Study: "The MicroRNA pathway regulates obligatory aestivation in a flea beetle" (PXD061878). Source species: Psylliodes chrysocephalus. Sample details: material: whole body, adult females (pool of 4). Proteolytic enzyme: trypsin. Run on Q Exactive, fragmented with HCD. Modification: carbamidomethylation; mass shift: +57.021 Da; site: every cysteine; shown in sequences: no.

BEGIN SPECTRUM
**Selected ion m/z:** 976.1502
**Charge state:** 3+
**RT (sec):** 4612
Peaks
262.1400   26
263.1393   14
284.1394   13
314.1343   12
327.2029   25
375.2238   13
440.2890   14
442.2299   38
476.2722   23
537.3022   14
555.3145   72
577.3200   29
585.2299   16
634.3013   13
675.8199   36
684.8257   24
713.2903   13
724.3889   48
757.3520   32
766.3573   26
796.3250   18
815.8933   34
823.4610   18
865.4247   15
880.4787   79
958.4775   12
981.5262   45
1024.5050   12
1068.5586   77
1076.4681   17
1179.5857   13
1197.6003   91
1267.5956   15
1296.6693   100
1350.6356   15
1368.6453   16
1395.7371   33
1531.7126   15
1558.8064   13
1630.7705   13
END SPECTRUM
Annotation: 262.1400 y2 | 375.2238 y3 | 476.2722 y4 | 577.3200 y5 | 724.3889 y6 | 823.4610 y7 | 880.4787 y8 | 981.5262 y9 | 1068.5586 y10 | 1197.6003 y11 | 1296.6693 y12 | 1395.7371 y13 | 1558.8064 y14 | 314.1343 b3 | 442.2299 b4 | 555.3145 b5 | 1024.5050 b9 | 1267.5956 b12 | 634.3013 b12²⁺ | 1368.6453 b13 | 684.8257 b13²⁺ | 1531.7126 b14 | 766.3573 b14²⁺ | 1630.7705 b15 | 815.8933 b15²⁺ | 865.4247 b16²⁺ | 1179.5857 y11-H2O | 537.3022 b5-H2O | 1350.6356 b13-H2O | 675.8199 b13-H2O²⁺ | 757.3520 b14-H2O²⁺ | 263.1393 YV internal | 284.1394 PW internal | 327.2029 PTK internal | 440.2890 PTKI internal | 585.2299 PWGED internal
Interpretation: DPTKIPWGEDGATYVVESTGVFTTIDK (almost certain, 99%)
Modified residues: none; Molecular formula: C132H200N30O45; Backbone bonds with an ion: 18 of 26; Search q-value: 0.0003; Protein match: Glyceraldehyde-3-phosphate dehydrogenase (PSYICH_LOCUS6819, A0A9P0CQT7); Residues the ladder does not order: D1-T3, P6-E9, D10-A12, D26-K27